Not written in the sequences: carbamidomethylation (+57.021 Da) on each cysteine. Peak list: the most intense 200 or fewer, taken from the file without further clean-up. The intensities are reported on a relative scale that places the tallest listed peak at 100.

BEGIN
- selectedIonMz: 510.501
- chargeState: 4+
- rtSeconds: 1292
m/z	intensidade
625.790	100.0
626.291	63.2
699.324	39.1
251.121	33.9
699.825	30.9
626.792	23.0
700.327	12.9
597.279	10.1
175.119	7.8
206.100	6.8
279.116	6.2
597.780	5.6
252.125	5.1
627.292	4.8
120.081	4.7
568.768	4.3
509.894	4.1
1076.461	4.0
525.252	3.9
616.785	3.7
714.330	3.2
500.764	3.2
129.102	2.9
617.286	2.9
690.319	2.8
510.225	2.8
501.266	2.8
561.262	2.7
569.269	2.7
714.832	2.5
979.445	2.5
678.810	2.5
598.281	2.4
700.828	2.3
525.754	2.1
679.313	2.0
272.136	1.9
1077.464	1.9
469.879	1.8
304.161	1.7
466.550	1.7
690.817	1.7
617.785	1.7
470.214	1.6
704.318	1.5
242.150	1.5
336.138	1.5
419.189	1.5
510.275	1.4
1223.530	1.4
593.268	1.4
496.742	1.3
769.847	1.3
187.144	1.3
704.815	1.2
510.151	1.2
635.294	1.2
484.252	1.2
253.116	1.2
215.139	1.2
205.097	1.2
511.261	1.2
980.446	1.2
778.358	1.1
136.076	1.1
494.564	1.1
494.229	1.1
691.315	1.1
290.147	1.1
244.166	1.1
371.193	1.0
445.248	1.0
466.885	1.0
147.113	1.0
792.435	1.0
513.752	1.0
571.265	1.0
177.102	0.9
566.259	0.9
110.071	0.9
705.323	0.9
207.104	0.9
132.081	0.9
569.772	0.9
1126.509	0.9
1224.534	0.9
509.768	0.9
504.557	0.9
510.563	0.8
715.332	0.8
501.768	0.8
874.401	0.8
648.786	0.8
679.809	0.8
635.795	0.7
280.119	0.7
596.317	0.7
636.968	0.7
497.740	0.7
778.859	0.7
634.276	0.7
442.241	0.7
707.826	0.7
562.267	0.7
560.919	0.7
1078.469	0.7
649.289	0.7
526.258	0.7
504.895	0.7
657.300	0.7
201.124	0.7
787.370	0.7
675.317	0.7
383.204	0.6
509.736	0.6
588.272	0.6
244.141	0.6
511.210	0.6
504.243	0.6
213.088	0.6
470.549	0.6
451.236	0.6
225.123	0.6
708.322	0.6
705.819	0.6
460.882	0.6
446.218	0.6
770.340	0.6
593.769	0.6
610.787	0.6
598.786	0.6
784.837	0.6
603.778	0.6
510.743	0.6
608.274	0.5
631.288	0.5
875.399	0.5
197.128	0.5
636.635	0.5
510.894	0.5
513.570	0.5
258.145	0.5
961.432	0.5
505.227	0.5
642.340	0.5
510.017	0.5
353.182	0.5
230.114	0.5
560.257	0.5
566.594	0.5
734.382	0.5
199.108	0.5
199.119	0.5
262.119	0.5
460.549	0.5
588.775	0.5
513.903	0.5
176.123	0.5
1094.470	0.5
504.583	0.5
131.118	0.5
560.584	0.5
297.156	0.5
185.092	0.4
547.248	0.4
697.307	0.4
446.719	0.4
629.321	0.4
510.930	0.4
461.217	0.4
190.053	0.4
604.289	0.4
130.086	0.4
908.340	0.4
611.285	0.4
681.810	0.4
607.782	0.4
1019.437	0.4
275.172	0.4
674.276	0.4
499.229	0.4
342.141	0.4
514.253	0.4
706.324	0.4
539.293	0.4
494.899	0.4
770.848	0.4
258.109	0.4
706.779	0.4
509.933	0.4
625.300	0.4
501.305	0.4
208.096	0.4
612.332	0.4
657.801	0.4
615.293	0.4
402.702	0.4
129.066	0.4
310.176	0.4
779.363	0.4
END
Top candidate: IQELQASQDERAEHEQK
Conf.: strong
Runners-up: -
Mods: none
Chemical formula: C83H135N27O33
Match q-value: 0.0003
Protein: Mitotic spindle assembly checkpoint protein MAD1 (Mad1l1, Q9WTX8)
Neutral mass: 2037.975 Da
Fragment assignments:
y1	147.113
y2	275.172
y8²⁺	513.752
y9²⁺	571.265
y10²⁺	635.294
y11²⁺	678.810
y12²⁺	714.330
y13²⁺	778.358
b2	242.150
b3	371.193
b5	612.332
y1-H2O	129.102
y1-NH3	130.086
y2-NH3	258.145
y13-NH3²⁺	769.847
b2-NH3	225.123
b3-H2O	353.182
b15-NH3²⁺	874.401
imm H	110.071
y8²⁺ isotope	514.253
y10²⁺ isotope	635.795
y11²⁺ isotope	679.313
y11²⁺ 2nd isotope	679.809
y12²⁺ isotope	714.832
y12²⁺ 2nd isotope	715.332
y13²⁺ isotope	778.859
y13²⁺ 2nd isotope	779.363

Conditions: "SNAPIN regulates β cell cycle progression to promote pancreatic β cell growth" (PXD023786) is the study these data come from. Sample species: Mus musculus. Protein cleavage by trypsin. Instrument and fragmentation method: Orbitrap Fusion Lumos, HCD.